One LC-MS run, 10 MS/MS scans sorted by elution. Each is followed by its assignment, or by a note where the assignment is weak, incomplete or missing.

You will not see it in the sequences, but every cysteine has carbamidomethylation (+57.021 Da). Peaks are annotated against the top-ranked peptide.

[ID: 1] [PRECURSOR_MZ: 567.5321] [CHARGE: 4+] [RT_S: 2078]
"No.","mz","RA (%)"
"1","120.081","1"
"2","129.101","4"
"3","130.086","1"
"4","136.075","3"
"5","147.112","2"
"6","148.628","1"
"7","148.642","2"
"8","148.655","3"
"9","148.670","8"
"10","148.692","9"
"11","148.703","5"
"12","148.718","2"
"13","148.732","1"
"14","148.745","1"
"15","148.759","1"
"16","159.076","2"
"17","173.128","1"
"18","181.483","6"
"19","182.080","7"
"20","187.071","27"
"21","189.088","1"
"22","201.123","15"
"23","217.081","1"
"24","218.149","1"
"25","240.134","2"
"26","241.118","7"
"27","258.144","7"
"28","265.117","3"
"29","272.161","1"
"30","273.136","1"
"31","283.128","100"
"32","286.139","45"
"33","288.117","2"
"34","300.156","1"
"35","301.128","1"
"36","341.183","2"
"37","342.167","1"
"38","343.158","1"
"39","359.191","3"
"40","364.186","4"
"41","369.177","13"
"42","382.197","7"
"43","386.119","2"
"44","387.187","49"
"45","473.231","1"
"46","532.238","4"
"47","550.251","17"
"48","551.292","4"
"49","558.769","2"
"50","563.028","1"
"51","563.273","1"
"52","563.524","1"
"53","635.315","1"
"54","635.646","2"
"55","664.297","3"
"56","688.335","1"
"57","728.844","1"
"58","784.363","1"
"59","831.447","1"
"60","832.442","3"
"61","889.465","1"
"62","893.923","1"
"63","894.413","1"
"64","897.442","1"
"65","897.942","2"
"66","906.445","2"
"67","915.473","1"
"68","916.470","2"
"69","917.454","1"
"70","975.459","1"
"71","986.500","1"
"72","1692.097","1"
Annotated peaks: {"147.112": "y1+", "897.442": "y15++", "201.123": "b2+", "272.161": "b3+", "473.231": "b5+", "688.335": "b7+", "129.101": "y1-H2O+", "130.086": "y1-NH3+", "258.144": "y2-H2O+", "387.187": "y3-NH3+", "369.177": "b4-NH3+", "173.128": "a2+", "563.028": "precursor-NH3++++", "120.081": "imm F", "563.273": "precursor-NH3++++ M+1", "563.524": "precursor-NH3++++ M+2", "897.942": "y15++ M+1"}
Match: LSANSQSPDFKMSQIDLQEK isolated at M+1, 75%

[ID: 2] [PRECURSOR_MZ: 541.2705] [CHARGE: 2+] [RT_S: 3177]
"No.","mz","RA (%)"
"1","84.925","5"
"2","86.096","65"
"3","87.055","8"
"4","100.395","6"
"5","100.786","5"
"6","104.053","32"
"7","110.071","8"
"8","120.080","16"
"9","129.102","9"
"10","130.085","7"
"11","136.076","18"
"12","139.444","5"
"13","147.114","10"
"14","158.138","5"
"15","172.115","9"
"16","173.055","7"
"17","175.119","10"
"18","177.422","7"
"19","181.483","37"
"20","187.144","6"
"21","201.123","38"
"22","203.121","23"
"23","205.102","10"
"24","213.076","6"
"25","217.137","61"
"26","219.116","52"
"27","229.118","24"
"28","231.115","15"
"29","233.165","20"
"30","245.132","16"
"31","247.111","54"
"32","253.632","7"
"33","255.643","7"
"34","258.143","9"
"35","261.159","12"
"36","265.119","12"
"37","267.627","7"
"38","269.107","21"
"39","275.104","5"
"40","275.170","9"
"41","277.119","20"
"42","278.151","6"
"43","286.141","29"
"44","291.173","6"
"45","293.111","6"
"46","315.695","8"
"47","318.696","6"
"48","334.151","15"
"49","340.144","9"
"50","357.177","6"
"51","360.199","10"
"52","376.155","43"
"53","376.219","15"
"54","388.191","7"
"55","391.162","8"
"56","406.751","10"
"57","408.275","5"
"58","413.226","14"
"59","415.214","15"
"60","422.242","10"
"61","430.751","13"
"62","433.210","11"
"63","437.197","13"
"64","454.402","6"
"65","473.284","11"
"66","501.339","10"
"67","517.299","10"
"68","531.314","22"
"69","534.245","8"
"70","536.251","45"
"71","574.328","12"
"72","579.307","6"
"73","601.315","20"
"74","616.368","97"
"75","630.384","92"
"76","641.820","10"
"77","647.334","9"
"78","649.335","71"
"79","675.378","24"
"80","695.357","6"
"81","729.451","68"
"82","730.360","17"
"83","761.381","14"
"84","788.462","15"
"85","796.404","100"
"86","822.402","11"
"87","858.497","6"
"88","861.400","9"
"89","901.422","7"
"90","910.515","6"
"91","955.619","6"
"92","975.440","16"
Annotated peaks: {"147.114": "y1+", "275.170": "y2+", "376.219": "y3+", "536.251": "y4+", "649.335": "y5+", "796.404": "y6+", "173.055": "b2+", "286.141": "b3+", "433.210": "b4+", "129.102": "y1-H2O+", "130.085": "y1-NH3+", "258.143": "a3+", "86.096": "imm L/I", "120.080": "imm F"}
Match: GDIFICTQK, 99%
Theoretical neutral mass: 1080.5274 Da
Intensity explained: 24%
Bonds covered: 7 of 8
Protein: Leucine--tRNA ligase, cytoplasmic (LARS1, Q9P2J5)
Protein positions: 321-329

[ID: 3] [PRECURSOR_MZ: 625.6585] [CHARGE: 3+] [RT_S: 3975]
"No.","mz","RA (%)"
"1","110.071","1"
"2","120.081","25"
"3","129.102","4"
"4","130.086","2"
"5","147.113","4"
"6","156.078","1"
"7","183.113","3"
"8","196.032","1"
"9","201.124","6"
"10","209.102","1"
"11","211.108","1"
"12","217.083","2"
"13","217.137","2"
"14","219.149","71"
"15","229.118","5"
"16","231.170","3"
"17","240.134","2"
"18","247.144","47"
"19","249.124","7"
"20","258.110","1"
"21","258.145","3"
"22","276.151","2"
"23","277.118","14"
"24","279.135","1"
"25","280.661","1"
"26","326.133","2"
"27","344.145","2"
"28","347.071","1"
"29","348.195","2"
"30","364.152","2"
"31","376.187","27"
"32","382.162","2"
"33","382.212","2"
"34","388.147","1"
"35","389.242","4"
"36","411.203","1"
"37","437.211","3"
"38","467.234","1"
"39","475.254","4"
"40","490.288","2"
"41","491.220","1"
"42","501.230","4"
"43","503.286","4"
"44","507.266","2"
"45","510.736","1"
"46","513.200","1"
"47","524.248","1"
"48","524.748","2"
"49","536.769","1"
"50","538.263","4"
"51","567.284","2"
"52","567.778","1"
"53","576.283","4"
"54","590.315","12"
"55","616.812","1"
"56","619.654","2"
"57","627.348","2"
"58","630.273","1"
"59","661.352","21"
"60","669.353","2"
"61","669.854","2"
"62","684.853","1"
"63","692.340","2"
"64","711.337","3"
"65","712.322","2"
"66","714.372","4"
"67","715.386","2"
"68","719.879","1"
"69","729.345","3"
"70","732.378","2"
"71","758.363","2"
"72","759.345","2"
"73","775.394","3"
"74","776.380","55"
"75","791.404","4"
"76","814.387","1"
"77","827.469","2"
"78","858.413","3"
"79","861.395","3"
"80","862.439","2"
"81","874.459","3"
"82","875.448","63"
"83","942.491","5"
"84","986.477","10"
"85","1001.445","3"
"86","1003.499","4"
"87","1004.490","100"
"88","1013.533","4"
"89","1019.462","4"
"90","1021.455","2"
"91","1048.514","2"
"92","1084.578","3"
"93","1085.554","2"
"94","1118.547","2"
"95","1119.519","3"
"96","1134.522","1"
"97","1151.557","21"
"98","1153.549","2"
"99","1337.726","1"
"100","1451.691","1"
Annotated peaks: {"147.113": "y1+", "490.288": "y4+", "627.348": "y5+", "714.372": "y6+", "827.469": "y7+", "942.491": "y8+", "1013.533": "y9+", "507.266": "y9++", "1084.578": "y10+", "1337.726": "y13+", "669.353": "y13++", "719.879": "y14++", "229.118": "b2+", "437.211": "b4+", "538.263": "b5+", "692.340": "b7+", "791.404": "b8+", "862.439": "b9+", "1048.514": "b11+", "524.748": "b11++", "129.102": "y1-H2O+", "130.086": "y1-NH3+", "211.108": "b2-H2O+", "201.124": "a2+", "619.654": "precursor-H2O+++", "110.071": "imm H", "669.854": "y13++ M+1"}
Match: DIAHTPGVAADLSHIETK, 90%
Theoretical neutral mass: 1873.9534 Da
Intensity explained: 11%
Bonds covered: 12 of 17
Protein: Malate dehydrogenase, mitochondrial (MDH2, P40926)
Protein positions: 57-74

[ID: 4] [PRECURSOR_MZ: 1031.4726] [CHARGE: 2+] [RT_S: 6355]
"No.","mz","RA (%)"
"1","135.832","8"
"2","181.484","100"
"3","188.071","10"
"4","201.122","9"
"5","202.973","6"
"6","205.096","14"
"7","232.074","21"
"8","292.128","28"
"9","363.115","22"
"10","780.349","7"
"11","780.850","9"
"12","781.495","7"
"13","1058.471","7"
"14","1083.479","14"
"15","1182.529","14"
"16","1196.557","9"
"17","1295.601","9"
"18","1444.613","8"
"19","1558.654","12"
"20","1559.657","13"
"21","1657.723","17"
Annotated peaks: {"205.096": "y1+", "292.128": "y2+", "232.074": "b2+", "363.115": "b3+", "1058.471": "b10+", "1444.613": "b14+", "1558.654": "b15+", "1657.723": "b16+", "1295.601": "y12-H2O+", "201.122": "IS internal", "1559.657": "b15+ M+1"}
Match: ACMLTTATAHDGDVNVISW, 90%
Theoretical neutral mass: 2060.9296 Da
Intensity explained: 46%
Bonds covered: 8 of 18
Protein: Glutamate-rich WD repeat-containing protein 1 (GRWD1, Q9BQ67)
Protein positions: 298-316

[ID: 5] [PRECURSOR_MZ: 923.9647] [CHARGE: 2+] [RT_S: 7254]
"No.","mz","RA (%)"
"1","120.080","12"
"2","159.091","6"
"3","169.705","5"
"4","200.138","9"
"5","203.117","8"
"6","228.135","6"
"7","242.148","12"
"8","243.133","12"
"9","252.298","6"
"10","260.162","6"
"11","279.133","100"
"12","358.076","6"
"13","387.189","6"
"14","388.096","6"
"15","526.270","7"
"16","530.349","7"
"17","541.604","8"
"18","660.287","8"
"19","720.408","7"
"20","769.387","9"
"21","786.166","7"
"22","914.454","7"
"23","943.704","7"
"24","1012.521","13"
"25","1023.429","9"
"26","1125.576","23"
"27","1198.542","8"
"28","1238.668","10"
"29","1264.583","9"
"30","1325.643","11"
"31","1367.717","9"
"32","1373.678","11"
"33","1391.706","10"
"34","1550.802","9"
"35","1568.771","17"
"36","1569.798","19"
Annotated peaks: {"279.133": "y2+", "769.387": "b6+", "1012.521": "b9+", "1125.576": "b10+", "1238.668": "b11+", "1367.717": "b12+", "1568.771": "b14+", "1550.802": "b14-H2O+", "243.133": "EL internal", "159.091": "imm W"}
Match: KDPELWGSVLLESNPY, 90%
Theoretical neutral mass: 1845.9149 Da
Intensity explained: 49%
Bonds covered: 6 of 15
Protein: Clathrin heavy chain 1 (CLTC, Q00610)
Protein positions: 951-966

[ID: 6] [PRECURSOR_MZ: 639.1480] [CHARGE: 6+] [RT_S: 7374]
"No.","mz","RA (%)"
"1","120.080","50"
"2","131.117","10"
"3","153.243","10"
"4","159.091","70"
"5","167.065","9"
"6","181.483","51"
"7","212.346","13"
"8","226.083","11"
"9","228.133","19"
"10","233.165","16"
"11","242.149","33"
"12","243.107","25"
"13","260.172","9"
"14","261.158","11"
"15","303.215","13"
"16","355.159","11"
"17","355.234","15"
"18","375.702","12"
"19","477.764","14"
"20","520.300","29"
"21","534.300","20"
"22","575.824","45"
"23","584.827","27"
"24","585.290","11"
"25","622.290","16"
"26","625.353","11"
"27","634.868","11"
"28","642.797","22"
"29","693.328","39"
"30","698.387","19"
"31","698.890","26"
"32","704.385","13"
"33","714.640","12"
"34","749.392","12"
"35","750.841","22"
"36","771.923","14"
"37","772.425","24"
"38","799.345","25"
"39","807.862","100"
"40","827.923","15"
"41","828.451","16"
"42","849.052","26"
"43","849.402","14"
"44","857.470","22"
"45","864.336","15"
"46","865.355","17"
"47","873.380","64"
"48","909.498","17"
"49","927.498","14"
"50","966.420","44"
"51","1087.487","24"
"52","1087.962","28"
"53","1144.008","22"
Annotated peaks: {"303.215": "y2+", "749.392": "y6+", "585.290": "y9++", "642.797": "y10++", "693.328": "y11++", "750.841": "y12++", "807.862": "y13++", "873.380": "y14++", "966.420": "y15++", "1087.487": "y17++", "1144.008": "y18++", "242.149": "b2+", "355.234": "b3+", "857.470": "b8+", "477.764": "b9++", "534.300": "b10++", "584.827": "b11++", "698.387": "b13++", "771.923": "b14++", "828.451": "b15++", "799.345": "y13-NH3++", "575.824": "b11-H2O++", "625.353": "b12-H2O++", "228.133": "VQ internal", "233.165": "FI-CO internal", "243.107": "NQ internal", "261.158": "FI internal", "120.080": "imm F", "159.091": "imm W", "698.890": "b13++ M+1", "772.425": "b14++ M+1"}
Match: IQLPHNPGPITVQFINQWMNDTDCFLGHHDRK isolated at M+1, 98%
Theoretical neutral mass: 3827.8413 Da
Intensity explained: 71%
Bonds covered: 18 of 31
Protein: Importin-8 (IPO8, O15397)
Protein positions: 804-835

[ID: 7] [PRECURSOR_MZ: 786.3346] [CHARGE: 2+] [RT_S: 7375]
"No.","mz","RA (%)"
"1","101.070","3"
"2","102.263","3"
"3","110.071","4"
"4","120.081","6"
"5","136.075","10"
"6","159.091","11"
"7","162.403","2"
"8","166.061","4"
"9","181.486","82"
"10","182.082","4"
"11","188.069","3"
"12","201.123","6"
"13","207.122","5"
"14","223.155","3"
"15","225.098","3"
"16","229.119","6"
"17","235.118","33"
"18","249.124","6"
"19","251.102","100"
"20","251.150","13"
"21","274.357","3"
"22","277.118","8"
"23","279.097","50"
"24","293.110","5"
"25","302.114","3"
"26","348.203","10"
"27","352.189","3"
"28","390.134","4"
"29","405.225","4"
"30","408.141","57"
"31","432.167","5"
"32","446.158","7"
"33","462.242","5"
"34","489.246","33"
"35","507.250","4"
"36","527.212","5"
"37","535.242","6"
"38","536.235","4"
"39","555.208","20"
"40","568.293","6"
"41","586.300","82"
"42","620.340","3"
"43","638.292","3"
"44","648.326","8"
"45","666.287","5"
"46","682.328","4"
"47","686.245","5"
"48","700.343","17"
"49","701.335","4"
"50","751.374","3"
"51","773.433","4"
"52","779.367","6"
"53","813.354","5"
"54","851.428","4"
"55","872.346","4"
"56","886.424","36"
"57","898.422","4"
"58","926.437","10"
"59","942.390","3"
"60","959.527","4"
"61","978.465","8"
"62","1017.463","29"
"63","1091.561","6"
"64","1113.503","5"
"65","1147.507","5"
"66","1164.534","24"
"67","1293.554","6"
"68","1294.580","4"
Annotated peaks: {"182.082": "y1+", "352.189": "y3+", "489.246": "y4+", "586.300": "y5+", "700.343": "y6+", "886.424": "y7+", "1017.463": "y8+", "1164.534": "y9+", "279.097": "b2+", "408.141": "b3+", "555.208": "b4+", "686.245": "b5+", "1147.507": "y9-NH3+", "638.292": "y10-H2O++", "390.134": "b3-H2O+", "251.102": "a2+", "527.212": "a4+", "207.122": "PH-CO internal", "223.155": "HL-CO internal", "235.118": "PH internal", "249.124": "EF-CO internal", "251.150": "HL internal", "277.118": "EF internal", "348.203": "PHL internal", "405.225": "PHLG internal", "432.167": "MWN internal", "535.242": "WNPH internal", "110.071": "imm H", "120.081": "imm F", "136.075": "imm Y", "159.091": "imm W"}
Match: DYEFMWNPHLGY, 99%
Theoretical neutral mass: 1570.6551 Da
Intensity explained: 71%
Bonds covered: 9 of 11
Protein: Creatine kinase B-type (CKB, P12277)
Protein positions: 268-279

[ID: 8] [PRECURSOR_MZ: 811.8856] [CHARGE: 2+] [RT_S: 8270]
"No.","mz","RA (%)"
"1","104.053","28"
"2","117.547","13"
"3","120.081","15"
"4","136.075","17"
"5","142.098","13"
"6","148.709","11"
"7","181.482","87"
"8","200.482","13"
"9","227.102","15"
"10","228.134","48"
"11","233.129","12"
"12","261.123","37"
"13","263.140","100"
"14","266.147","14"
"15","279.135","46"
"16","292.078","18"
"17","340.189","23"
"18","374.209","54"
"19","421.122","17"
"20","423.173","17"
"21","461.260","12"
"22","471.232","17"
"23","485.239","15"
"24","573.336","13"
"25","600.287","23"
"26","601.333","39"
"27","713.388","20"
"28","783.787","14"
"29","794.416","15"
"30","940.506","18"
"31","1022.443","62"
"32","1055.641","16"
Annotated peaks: {"263.140": "y2+", "423.173": "y3+", "1022.443": "y8+", "228.134": "b2+", "601.333": "b5+", "940.506": "b8+", "471.232": "b4-NH3+", "573.336": "a5+", "227.102": "PE internal", "233.129": "PY-CO internal", "261.123": "PY internal", "292.078": "CM internal", "340.189": "LPE internal", "374.209": "PYL internal", "421.122": "MEC internal", "713.388": "PYLPEL internal", "104.053": "imm M", "136.075": "imm Y"}
Match: VQPYLPELMECML, 90%
Theoretical neutral mass: 1621.7554 Da
Intensity explained: 64%
Bonds covered: 5 of 12
Protein: Importin-4 (IPO4, Q8TEX9)
Protein positions: 473-485

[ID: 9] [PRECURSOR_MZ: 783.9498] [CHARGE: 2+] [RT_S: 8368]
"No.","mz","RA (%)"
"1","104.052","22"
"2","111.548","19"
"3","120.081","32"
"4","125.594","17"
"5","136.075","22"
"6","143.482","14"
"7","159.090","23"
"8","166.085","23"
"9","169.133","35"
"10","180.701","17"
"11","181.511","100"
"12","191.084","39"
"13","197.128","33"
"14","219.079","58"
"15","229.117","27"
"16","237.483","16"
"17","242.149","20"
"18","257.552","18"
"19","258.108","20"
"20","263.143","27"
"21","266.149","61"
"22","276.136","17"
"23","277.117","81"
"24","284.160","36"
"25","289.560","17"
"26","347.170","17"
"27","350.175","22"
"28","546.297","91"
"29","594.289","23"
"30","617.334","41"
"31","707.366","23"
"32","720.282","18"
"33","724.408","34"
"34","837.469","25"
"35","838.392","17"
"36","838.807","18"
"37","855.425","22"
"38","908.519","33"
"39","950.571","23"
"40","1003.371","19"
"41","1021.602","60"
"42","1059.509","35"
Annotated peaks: {"263.143": "y2+", "350.175": "y3+", "546.297": "y5+", "617.334": "y6+", "724.408": "b8+", "950.571": "b10+", "1021.602": "b11+", "594.289": "b7-NH3+", "707.366": "b8-NH3+", "266.149": "PVS-H2O internal", "284.160": "PVS internal", "104.052": "imm M"}
Match: GPVTNAAILLAPVSML, 90%
Theoretical neutral mass: 1565.8851 Da
Intensity explained: 35%
Bonds covered: 5 of 15
Protein: WD repeat-containing protein 18 (WDR18, Q9BV38)
Protein positions: 311-326

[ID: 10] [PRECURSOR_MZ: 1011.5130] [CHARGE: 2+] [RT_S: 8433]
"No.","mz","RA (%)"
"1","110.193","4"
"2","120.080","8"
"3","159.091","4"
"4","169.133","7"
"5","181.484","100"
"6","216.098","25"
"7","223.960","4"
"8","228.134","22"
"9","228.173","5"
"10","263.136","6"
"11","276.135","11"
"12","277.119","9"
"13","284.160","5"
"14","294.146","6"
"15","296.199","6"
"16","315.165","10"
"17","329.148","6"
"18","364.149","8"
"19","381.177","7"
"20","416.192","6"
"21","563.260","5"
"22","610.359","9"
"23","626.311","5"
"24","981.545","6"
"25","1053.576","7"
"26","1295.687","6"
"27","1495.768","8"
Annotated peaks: {"294.146": "y2+", "381.177": "y3+", "228.134": "b2+", "315.165": "b3+", "610.359": "b6+", "1053.576": "b10+", "1295.687": "b12+", "276.135": "y2-H2O+", "277.119": "y2-NH3+", "364.149": "y3-NH3+", "284.160": "SPV internal", "296.199": "PVV internal", "329.148": "EQA internal", "120.080": "imm F"}
Match: NLSPVVSNELLEQAFSQF, 90%
Theoretical neutral mass: 2021.0106 Da
Intensity explained: 39%
Bonds covered: 7 of 17
Protein: Paraspeckle component 1 (PSPC1, Q8WXF1)
Protein positions: 162-179

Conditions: Source organism: Homo sapiens. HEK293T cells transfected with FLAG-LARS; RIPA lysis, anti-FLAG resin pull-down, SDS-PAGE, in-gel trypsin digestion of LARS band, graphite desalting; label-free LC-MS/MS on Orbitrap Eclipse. Sample conditions: strain: HEK293T; material: cells; genotype: overexpression of FLAG-tagged LARS; extract: anti-FLAG affinity purification, in-gel digest of LARS band. The protease used was trypsin. The peptides were measured on Orbitrap Eclipse.